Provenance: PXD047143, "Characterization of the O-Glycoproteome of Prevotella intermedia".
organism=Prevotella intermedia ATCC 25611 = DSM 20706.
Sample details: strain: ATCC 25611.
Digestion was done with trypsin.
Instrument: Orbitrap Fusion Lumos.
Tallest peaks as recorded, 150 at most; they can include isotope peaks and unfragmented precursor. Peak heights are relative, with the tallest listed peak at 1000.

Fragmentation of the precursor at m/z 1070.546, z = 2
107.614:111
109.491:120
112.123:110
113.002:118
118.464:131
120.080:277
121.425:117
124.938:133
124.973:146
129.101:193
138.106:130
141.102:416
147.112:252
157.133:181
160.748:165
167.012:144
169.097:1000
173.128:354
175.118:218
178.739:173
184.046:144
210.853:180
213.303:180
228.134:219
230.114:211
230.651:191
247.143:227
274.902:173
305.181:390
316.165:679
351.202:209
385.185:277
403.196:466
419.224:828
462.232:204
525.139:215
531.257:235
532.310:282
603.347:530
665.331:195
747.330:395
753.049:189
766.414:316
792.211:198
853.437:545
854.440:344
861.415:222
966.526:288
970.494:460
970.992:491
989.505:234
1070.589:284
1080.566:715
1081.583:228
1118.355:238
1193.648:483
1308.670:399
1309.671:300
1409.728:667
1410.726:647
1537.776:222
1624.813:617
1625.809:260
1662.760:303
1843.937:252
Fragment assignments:
y(1) +K 147.112
y(3) +TG 305.181
y(4) +N 419.224
y(5) +L 532.310
y(6) +A 603.347
y(7) +Y 766.414
y(8) +S 853.437
y(9) +L 966.526
y(10) +N 1080.566
y(11) +I 1193.648
y(12) +D 1308.670
y(13) +T 1409.728
y(15) +SQ 1624.813
y(18)^2 +PAF 970.494
b(14) 1537.776
y(1)-H2O 129.101
b(4)-H2O 351.202
a(2) 173.128
internal-PA-CO 141.102
internal-PA 169.097
internal-IN 228.134
internal-QT 230.114
internal-PAF 316.165
internal-PAFS 403.196
internal-YALN 462.232
internal-PAFSQ 531.257
imm(F) 120.080
y(8)+i 854.440
y(18)^2+i 970.992
y(12)+i 1309.671
y(13)+i 1410.726
y(15)+i 1625.809
Peptide: SLPAFSQTDINLSYALNTGK, firm, 99%
Mods: none
Molecular formula: C95H150N24O32
Calculated mass: 2139.0848 Da
Cleavages seen: 14 of 19
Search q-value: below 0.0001
Precursor neutral mass: 2139.077 Da